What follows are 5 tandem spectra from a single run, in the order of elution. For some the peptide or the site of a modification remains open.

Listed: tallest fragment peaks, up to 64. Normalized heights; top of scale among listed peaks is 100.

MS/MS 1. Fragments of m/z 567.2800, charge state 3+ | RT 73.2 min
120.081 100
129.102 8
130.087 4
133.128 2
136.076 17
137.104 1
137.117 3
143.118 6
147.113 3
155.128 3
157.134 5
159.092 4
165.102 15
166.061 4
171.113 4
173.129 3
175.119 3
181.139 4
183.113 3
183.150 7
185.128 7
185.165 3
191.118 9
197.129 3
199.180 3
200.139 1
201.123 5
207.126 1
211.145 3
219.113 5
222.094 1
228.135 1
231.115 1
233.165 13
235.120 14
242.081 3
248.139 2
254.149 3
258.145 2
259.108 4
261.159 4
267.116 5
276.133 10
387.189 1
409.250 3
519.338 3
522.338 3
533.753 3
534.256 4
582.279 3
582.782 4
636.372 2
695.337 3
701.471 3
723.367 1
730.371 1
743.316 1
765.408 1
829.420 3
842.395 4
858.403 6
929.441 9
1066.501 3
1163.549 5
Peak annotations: 147.113 y1 +K, 695.337 y5, 858.403 y6 +Y, 929.441 y7 +A, 1066.501 y8 +H, 533.753 y8^2, 1163.549 y9 +P, 582.279 y9^2, 276.133 b2 +FQ, 129.102 y1-H2O, 130.087 y1-NH3, 258.145 y2-H2O, 387.189 y3-NH3, 259.108 b2-NH3, 248.139 a2, 183.150 int(LP-CO), 207.126 int(PH-CO), 211.145 int(LP), 233.165 int(FL-CO), 235.120 int(PH), 261.159 int(FL), 120.081 imm F, 136.076 imm Y, 534.256 y8^2 M+1, 582.782 y9^2 M+1
Top candidate: FQFLPHAYYQQEK as its M+1 isotope
Assignment confidence: highly likely

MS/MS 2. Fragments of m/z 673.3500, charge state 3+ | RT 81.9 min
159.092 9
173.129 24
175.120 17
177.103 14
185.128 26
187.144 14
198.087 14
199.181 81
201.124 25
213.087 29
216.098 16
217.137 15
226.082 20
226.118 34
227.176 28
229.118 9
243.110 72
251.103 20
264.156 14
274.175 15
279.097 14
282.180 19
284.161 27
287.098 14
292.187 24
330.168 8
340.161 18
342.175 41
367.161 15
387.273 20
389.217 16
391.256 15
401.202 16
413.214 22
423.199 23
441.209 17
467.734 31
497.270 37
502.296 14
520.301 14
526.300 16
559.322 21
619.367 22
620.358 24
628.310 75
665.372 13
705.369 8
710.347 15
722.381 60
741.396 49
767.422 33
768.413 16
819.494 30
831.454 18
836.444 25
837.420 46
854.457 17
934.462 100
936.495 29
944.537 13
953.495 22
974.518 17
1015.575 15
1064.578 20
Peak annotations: 175.120 y1 +R, 387.273 y3 +VL, 502.296 y4 +D, 559.322 y5 +G, 722.381 y6 +Y, 837.420 y7 +D, 934.462 y8 +P, 467.734 y8^2, 227.176 b2 +LI, 836.444 b8, 705.369 y6-NH3, 199.181 a2, 367.161 int(PGPD)
Top candidate: LIN(deam)KPGPDTFPDYGDVLR
Assignment confidence: almost certain

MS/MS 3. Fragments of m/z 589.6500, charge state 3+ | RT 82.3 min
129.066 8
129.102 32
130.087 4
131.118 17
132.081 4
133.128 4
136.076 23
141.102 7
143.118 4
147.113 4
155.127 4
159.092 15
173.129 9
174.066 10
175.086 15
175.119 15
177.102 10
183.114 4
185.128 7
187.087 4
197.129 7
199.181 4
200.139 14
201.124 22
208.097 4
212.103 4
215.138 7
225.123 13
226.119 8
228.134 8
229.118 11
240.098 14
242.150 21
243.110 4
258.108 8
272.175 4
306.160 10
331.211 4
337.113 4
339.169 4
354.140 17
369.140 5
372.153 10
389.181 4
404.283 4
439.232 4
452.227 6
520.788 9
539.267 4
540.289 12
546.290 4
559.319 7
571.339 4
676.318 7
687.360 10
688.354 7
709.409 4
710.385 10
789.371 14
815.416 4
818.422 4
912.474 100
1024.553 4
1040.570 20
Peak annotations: 175.119 y1 +R, 540.289 y4 +FAF, 687.360 y5 +F, 815.416 y6 +Q, 912.474 y7 +P, 1040.570 y8 +K, 520.788 y8^2, 242.150 b2 +LQ, 818.422 y13-H2O^2, 225.123 b2-NH3
Top candidate: LQEQN(deam)IKPQFFAFR
Assignment confidence: about even
Next best: LQEQ(deam)NIKPQFFAFR (less likely); LQEQNIKPQFFAFR as its M+1 isotope (less likely)

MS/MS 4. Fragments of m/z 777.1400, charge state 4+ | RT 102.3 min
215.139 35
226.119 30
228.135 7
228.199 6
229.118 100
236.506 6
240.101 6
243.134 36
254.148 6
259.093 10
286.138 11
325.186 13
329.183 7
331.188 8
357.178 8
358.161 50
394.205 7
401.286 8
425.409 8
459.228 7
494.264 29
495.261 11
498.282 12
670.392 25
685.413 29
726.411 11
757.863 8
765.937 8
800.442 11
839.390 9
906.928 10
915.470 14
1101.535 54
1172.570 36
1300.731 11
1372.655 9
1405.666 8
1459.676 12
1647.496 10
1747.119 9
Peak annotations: 401.286 y3 +LIR, 685.413 y5 +HF, 800.442 y6 +D, 915.470 y7 +D, 1101.535 y9 +GE, 1172.570 y10 +A, 1372.655 y12 +EA, 1459.676 y13 +S, 229.118 b2 +VE, 358.161 b3 +E, 215.139 int(EL-CO), 243.134 int(EL), 259.093 int(EE), 286.138 int(LGD), 329.183 int(QLS), 357.178 int(GDLA)
Top candidate: VEELGDLAQAHIQQLSEAAGEDDHFLIR as its M+1 isotope
Assignment confidence: more likely than not

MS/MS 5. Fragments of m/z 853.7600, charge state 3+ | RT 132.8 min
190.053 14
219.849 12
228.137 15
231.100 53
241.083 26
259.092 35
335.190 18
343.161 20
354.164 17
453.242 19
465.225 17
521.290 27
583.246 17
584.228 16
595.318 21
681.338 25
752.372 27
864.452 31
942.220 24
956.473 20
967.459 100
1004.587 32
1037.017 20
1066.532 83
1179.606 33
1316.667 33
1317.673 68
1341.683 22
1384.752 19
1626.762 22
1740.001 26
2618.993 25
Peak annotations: 681.338 y7, 752.372 y8 +A, 967.459 y10 +SQ, 1066.532 y11 +V, 1179.606 y12 +L, 1316.667 y13 +H, 1037.017 y20^2, 259.092 b2 +EE, 241.083 b2-H2O, 354.164 b3-H2O, 584.228 b5-H2O, 231.100 a2
Top candidate: EELDN(deam)MLNLAVHLVSQASGAGAYR
Assignment confidence: about even
Next best: EELDNMLN(deam)LAVHLVSQASGAGAYR (about even)

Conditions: Biological source: Homo sapiens. Experimental condition: material: cultured cells; fraction: HILIC fraction 9. The peptides result from digestion with trypsin. Fragmentation method: HCD.